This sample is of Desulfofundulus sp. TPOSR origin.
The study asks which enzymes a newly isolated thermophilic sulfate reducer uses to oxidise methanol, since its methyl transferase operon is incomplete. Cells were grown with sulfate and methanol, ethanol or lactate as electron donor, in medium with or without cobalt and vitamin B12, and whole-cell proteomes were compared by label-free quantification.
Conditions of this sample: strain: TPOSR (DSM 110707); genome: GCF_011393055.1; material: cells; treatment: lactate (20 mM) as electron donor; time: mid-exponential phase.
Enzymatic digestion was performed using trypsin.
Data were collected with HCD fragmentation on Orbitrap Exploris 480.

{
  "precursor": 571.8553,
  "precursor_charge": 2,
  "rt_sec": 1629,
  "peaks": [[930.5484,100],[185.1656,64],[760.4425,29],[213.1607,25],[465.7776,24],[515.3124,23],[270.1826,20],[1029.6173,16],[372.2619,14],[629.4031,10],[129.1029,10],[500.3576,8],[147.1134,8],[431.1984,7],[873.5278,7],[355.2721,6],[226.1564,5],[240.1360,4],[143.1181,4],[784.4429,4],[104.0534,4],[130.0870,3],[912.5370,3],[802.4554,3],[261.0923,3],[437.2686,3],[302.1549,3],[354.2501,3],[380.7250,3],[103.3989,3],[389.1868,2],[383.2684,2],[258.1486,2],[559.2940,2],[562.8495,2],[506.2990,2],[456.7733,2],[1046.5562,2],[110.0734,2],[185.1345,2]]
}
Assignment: IVGLMEKPKK - very high
Modifications: none | Chemical formula: C52H95N13O13S | Theoretical neutral mass: 1141.6893 Da | Precursor error: +5.9 ppm | Matched intensity: 95% | Cleavages seen: 8 of 9 | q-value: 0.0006 | Protein: Elongation factor Tu (tuf, A0A1M6M036) | Location: 250-259 | Precursor neutral mass: 1141.696 Da | Specificity: one end was not made by the enzyme | Order not fixed by the main ion series: P8-K9
Peak identities:
mz,ion
147.1134,y1 +K
372.2619,y3 +PK
500.3576,y4 +K
629.4031,y5 +E
760.4425,y6 +M
380.7250,y6^2+
873.5278,y7 +L
437.2686,y7^2+
930.5484,y8 +G
465.7776,y8^2+
1029.6173,y9 +V
515.3124,y9^2+
213.1607,b2 +IV
270.1826,b3 +G
383.2684,b4 +L
129.1029,y1-H2O
130.0870,y1-NH3
354.2501,y3-H2O
912.5370,y8-H2O
456.7733,y8-H2O^2+
185.1656,a2
355.2721,a4
562.8495,prec-H2O^2+
226.1564,internal-KP
240.1360,internal-EK-H2O
258.1486,internal-EK
261.0923,internal-ME
302.1549,internal-GLM
389.1868,internal-MEK
431.1984,internal-GLME
104.0534,imm M